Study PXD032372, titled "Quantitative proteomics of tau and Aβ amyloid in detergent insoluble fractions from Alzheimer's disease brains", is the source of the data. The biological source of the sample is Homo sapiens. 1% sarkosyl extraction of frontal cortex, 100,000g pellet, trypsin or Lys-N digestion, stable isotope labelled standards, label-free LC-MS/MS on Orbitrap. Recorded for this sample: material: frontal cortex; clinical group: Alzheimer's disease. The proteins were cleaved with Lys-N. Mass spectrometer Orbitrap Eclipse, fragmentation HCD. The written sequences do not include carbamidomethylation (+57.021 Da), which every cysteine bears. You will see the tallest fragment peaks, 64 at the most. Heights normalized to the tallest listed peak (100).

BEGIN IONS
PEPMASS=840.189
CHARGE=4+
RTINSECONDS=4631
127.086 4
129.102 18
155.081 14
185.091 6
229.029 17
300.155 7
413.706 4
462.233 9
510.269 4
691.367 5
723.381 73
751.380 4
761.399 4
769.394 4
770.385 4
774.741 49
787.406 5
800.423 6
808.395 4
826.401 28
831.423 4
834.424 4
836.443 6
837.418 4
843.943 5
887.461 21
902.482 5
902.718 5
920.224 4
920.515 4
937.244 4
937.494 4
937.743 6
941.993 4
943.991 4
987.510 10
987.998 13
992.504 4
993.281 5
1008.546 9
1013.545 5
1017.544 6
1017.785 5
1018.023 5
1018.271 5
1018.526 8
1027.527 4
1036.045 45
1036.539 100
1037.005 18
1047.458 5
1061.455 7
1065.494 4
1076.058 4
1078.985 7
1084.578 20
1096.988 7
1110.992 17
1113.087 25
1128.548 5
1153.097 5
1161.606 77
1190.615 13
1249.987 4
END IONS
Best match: KSTGGPPGSGPLPGPPSLSSGSGSRELLGAELRASP
Conf.: high
Modifications: none
Protein's organism: Homo sapiens
Observed mass: 3356.727 Da
Residues whose order the peaks leave open: K1-S9, S20-L28, G29-P36
Peak assignments: 127.086: int(GP-CO) | 155.081: int(GP) | 185.091: y2-H2O | 300.155: b3-NH3 | 413.706: b10(2+) | 462.233: b11(2+) | 510.269: b6-H2O | 691.367: y13-NH3(2+) | 723.381: y22(3+) | 751.380: b9-H2O | 769.394: b9 | 774.741: y24(3+) | 800.423: y8 | 808.395: b10-H2O | 826.401: b10 | 836.443: b19(2+) | 843.943: y17(2+) | 887.461: y18(2+) | 943.991: y19(2+) | 987.510: y20(2+) | 1008.546: a12 | 1018.526: b12-H2O | 1027.527: y21-NH3(2+) | 1036.045: y21(2+) | 1036.539: b12 | 1076.058: y22-NH3(2+) | 1084.578: y22(2+) | 1113.087: y23(2+) | 1153.097: y24-NH3(2+) | 1161.606: y24(2+) | 1190.615: b14